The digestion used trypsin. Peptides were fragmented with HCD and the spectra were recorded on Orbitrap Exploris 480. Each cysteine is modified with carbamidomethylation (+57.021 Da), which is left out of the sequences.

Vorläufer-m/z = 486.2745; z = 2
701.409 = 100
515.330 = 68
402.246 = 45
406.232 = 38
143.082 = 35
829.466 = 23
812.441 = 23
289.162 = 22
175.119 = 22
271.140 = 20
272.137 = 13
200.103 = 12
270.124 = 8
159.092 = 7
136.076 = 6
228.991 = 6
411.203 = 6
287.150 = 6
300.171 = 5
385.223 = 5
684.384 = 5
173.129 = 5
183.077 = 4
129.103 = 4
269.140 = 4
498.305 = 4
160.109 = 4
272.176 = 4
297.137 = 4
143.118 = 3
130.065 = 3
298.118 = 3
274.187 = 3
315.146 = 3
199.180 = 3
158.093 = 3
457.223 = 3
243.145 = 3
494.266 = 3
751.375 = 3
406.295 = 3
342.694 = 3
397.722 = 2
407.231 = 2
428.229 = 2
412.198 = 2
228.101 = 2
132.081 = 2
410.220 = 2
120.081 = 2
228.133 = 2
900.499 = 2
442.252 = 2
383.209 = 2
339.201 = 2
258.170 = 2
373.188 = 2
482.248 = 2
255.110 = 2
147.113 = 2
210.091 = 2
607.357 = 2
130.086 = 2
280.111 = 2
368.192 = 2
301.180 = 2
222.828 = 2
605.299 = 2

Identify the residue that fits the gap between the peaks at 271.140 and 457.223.
The match is tryptophan (W): gap 186.083, residue mass 186.079.

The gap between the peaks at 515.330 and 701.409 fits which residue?
Gap: 186.079 | Match: tryptophan (W) | Residue mass: 186.079

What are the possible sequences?
AAQWLLNR - 95%; or AAQWLINR - 5%
Mass alone cannot separate the I and L versions.

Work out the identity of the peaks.
b(2): 143.082
y(1)-NH3: 158.093
Imm-W: 159.092
y(1): 175.119
AQ internal: 200.103
LN internal: 228.133
a(3): 243.145
y(4)++: 258.170
b(3): 271.140
y(2)-NH3: 272.137
WL-CO internal: 272.176
QW-CO internal: 287.150
y(2): 289.162
WL internal: 300.171
QW internal: 315.146
y(5)-NH3++: 342.694
y(3)-NH3: 385.223
y(3): 402.246
QWL internal: 428.229
b(4): 457.223
y(4)-NH3: 498.305
y(4): 515.330
y(5)-NH3: 684.384
y(5): 701.409
y(6)-NH3: 812.441
y(6): 829.466
y(7): 900.499